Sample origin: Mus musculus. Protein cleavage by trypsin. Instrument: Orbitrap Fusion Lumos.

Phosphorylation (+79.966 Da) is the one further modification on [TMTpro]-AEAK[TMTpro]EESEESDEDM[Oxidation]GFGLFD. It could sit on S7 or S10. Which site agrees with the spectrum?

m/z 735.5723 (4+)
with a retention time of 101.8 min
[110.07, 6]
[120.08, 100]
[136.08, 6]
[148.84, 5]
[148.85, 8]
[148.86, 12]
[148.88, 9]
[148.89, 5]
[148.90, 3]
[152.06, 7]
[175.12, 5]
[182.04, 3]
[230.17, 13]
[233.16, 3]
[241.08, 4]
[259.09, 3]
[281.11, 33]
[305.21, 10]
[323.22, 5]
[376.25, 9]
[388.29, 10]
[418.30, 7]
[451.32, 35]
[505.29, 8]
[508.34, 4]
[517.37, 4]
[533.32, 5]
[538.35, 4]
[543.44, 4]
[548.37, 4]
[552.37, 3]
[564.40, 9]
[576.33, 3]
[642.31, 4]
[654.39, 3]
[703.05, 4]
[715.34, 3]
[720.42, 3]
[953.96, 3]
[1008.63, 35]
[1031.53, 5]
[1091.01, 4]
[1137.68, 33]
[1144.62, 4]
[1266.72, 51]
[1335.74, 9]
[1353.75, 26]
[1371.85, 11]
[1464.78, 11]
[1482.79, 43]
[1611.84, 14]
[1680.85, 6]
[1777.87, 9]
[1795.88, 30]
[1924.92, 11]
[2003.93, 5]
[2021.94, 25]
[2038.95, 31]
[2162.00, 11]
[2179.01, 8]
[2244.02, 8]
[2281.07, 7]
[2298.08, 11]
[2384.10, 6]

Answer: S10 ([TMTpro]-AEAK[TMTpro]EESEES[Phospho]DEDM[Oxidation]GFGLFD). The ion evidence from b7 at 1353.75, b8 at 1482.79 and b9 at 1611.84 matches a modified S10 and not a modification on S7.

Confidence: 0.99
Assignments: 120.08 [immonium F]; 241.08 [internal EE-H2O]; 259.09 [internal EE]; 281.11 [y2]; 305.21 [whole tag]; 376.25 [b1]; 505.29 [b2]; 576.33 [b3]; 1008.63 [b4]; 1137.68 [b5]; 1266.72 [b6]; 1335.74 [b7-H2O]; 1353.75 [b7]; 1464.78 [b8-H2O]; 1482.79 [b8]; 1611.84 [b9]; 1680.85 [b10-H3PO4]; 1795.88 [b11-H3PO4]; 1924.92 [b12-H3PO4]; 2244.02 [b15-H3PO4]